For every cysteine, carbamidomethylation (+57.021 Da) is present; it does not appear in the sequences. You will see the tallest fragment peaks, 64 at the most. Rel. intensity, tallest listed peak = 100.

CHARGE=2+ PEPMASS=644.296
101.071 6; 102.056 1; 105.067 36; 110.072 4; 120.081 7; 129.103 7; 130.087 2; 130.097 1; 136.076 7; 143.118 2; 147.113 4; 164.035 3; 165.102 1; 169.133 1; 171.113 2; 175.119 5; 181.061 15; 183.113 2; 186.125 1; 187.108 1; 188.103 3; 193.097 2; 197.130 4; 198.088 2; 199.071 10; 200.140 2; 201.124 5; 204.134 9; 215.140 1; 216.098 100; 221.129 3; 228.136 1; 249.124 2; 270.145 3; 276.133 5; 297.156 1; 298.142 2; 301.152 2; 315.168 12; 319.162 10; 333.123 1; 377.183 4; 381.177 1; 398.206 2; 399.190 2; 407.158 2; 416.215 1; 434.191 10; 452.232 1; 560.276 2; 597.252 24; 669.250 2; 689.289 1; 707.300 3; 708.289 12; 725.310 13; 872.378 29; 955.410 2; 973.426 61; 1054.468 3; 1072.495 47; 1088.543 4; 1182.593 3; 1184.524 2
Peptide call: SQVTFQYDDGK, near certain
PTMs: none
Formula: C56H82N14O21
Matched intensity: 81%
Species: Enterobacter cloacae
Residues the ladder does not order: S1-Q2
Marked peaks:
101.071 6 imm(Q); 102.056 1 unassigned; 105.067 36 unassigned; 110.072 4 unassigned; 120.081 7 imm(F); 129.103 7 y1-H2O; 130.087 2 y1-NH3; 130.097 1 unassigned; 136.076 7 imm(Y); 143.118 2 unassigned; 147.113 4 y1; 164.035 3 unassigned; 165.102 1 unassigned; 169.133 1 unassigned; 171.113 2 unassigned; 175.119 5 unassigned; 181.061 15 unassigned; 183.113 2 VT-H2O internal; 186.125 1 y2-H2O; 187.108 1 y2-NH3; 188.103 3 a2; 193.097 2 unassigned; 197.130 4 unassigned; 198.088 2 b2-H2O; 199.071 10 b2-NH3; 200.140 2 QV-CO internal; 201.124 5 VT internal; 204.134 9 y2; 215.140 1 unassigned; 216.098 100 b2; 221.129 3 TF-CO internal; 228.136 1 QV internal; 249.124 2 TF internal; 270.145 3 unassigned; 276.133 5 FQ internal; 297.156 1 b3-H2O; 298.142 2 b3-NH3; 301.152 2 y3-H2O; 315.168 12 b3; 319.162 10 y3; 333.123 1 unassigned; 377.183 4 TFQ internal; 381.177 1 unassigned; 398.206 2 b4-H2O; 399.190 2 b4-NH3; 407.158 2 QYD internal; 416.215 1 b4; 434.191 10 y4; 452.232 1 unassigned; 560.276 2 unassigned; 597.252 24 y5; 669.250 2 unassigned; 689.289 1 unassigned; 707.300 3 y6-H2O; 708.289 12 y6-NH3; 725.310 13 y6; 872.378 29 y7; 955.410 2 y8-H2O; 973.426 61 y8; 1054.468 3 unassigned; 1072.495 47 y9; 1088.543 4 unassigned; 1182.593 3 unassigned; 1184.524 2 unassigned

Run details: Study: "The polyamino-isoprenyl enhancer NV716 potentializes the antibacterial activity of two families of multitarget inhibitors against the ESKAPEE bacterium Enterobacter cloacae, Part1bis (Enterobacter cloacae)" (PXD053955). Species sampled: Enterobacter cloacae. Cells treated overnight with probe plus NV716 were bead-lysed, clicked to desthiobiotin-PEG3-azide and enriched on streptavidin. Proteins ran briefly into a NuPAGE gel and were trypsin digested. LC-MS/MS ran on a Q Exactive Plus with HCD, label-free quantification. Recorded for this sample: strain: ATCC 23355; material: cell lysate; extract: streptavidin enrichment of click-labelled proteins. The peptides result from digestion with trypsin. Data were collected on Q Exactive Plus. The software merged each recognised isotope cluster into one peak at charge 1.